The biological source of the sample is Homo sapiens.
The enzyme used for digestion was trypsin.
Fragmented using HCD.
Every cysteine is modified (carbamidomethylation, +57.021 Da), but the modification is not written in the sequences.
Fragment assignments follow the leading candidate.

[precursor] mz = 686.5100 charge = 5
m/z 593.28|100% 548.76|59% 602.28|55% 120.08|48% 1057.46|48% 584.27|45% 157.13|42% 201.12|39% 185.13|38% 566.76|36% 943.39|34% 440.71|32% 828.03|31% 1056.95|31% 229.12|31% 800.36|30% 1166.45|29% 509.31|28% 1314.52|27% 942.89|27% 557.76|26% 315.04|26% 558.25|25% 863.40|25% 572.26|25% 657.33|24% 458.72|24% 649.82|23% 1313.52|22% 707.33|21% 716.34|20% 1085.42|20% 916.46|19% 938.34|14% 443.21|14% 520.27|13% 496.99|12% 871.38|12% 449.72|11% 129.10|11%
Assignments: {"520.27": "y5", "657.33": "y6", "458.72": "y9++", "566.76": "y11++", "602.28": "y12++", "716.34": "y14++", "828.03": "y24+++", "185.13": "b2", "443.21": "b4", "572.26": "b5", "800.36": "b7", "942.89": "b17++", "1056.95": "b19++", "129.10": "y1-H2O", "449.72": "y9-H2O++", "557.76": "y11-H2O++", "558.25": "y11-NH3++", "593.28": "y12-H2O++", "649.82": "y13-H2O++", "707.33": "y14-H2O++", "157.13": "a2", "201.12": "internal DL-CO", "229.12": "internal DL", "120.08": "imm F", "943.39": "b17++ iso1", "1057.46": "b19++ iso1"}
Candidate sequences:
- LAEEEDLFDSAHPEEGDLDLASESTAHAQSSK (confidence 0.90)
Mods: none
Error: -1.1 ppm
Share of listed intensity explained: 69%
Neutral mass: 3427.514 Da
Residues whose order the peaks leave open: L1-A2, D6-L7, D9-D17, S22-E23, S24-A26, A28-K32